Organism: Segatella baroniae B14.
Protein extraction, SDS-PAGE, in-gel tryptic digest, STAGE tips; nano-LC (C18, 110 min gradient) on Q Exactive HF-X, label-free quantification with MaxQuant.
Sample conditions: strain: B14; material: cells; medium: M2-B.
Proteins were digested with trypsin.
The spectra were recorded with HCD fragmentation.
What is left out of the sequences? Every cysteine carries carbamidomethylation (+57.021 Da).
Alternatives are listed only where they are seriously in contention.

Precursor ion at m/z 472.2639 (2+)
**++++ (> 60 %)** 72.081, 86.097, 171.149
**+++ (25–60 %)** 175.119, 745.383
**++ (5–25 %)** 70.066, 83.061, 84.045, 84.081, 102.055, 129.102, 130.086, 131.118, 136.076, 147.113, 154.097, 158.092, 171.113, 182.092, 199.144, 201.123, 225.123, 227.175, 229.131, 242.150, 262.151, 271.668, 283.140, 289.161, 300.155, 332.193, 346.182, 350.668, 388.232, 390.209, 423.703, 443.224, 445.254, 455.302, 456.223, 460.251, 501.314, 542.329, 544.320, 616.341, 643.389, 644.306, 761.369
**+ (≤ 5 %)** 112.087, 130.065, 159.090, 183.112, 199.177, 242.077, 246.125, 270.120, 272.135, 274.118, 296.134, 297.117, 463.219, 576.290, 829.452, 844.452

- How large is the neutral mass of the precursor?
  942.513 Da, from (m/z − 1.00728) × 2.

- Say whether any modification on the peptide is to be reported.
  No, none to report.

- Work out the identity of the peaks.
  175.119 = y1, 289.161 = y2, 388.232 = y3, 501.314 = y4, 616.341 = y5, 745.383 = y6, 844.452 = y7, 199.144 = b2, 158.092 = y1-NH3, 272.135 = y2-NH3, 171.149 = a2, 72.081 = V immonium, 84.045 = E-H2O immonium, 86.097 = L/I immonium, 102.055 = E immonium, 112.087 = R-NH3 immonium

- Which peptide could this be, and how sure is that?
  VVEDIVNR
Assignment confidence: 0.99
Looks chimeric with: LGEVVVNGR, 2+, precursor 471.77. Ions: 171.113 = b2, 300.155 = b3, 346.182 = y3, 445.254 = y4, 544.320 = y5, 643.389 = y6, 829.452 = y8